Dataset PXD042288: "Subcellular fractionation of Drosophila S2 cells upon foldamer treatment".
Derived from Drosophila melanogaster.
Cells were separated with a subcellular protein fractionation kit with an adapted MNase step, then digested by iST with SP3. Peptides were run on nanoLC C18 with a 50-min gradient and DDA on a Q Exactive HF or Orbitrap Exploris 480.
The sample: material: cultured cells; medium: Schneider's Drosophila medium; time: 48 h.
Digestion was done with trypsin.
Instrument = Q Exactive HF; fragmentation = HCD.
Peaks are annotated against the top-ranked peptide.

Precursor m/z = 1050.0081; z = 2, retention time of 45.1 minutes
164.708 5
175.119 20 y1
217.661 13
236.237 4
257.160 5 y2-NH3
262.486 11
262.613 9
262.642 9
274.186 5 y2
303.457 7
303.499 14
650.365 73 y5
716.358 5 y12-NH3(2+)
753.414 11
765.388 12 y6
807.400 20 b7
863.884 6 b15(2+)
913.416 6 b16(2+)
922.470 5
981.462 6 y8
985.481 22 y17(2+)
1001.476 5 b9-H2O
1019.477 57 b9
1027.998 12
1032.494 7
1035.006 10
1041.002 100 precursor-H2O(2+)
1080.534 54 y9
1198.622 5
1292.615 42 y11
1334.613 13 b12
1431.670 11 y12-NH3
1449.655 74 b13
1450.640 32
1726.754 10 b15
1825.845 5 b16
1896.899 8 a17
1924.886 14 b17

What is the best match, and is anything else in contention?
ETFSSVRPDVSEDYNVVR
Posterior probability: 0.99
Close rivals: none found

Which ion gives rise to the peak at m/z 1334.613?
m/z 1334.613 is identified as b12, representing the first 12 residues (ETFSSVRPDVSE), charge 1+.